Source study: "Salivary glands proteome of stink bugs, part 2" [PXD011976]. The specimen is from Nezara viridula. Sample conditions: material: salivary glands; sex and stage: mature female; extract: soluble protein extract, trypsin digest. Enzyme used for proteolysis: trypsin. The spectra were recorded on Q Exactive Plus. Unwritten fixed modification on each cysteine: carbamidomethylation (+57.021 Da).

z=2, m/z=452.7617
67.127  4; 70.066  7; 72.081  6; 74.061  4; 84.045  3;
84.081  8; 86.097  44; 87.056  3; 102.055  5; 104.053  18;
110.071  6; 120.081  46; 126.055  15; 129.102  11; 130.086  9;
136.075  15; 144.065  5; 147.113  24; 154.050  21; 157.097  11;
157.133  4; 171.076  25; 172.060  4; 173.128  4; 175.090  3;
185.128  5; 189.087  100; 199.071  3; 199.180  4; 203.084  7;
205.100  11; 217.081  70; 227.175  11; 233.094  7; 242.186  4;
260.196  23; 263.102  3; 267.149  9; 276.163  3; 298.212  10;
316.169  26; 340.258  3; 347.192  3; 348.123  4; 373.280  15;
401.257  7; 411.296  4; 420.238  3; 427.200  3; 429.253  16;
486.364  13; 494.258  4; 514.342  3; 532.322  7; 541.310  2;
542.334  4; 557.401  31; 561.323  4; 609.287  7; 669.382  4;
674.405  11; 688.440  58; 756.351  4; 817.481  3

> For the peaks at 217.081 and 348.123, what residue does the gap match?
The gap is 131.042, which matches methionine (M), residue mass 131.040.

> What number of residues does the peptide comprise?
Length: 8 residues.

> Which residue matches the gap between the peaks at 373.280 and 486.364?
Gap of 113.084 observed, consistent with residue mass 113.084 for leucine or isoleucine (L/I).

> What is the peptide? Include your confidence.
SEMALLLK
Conf.: 0.99

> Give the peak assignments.
84.045 is E-H2O immonium | 84.081 is K-NH3 immonium | 86.097 is L/I immonium | 102.055 is E immonium | 104.053 is M immonium | 129.102 is y1-H2O | 130.086 is y1-NH3 | 147.113 is y1 | 157.133 is int AL-CO | 175.090 is int MA-CO | 185.128 is int AL | 189.087 is a2 | 199.071 is b2-H2O | 199.180 is int LL-CO | 203.084 is int MA | 217.081 is b2 | 227.175 is int LL | 242.186 is y2-H2O | 260.196 is y2 | 298.212 is int ALL | 316.169 is int MAL | 340.258 is int LLL | 348.123 is b3 | 373.280 is y3 | 411.296 is int ALLL | 429.253 is int MALL | 486.364 is y4 | 557.401 is y5 | 688.440 is y6 | 817.481 is y7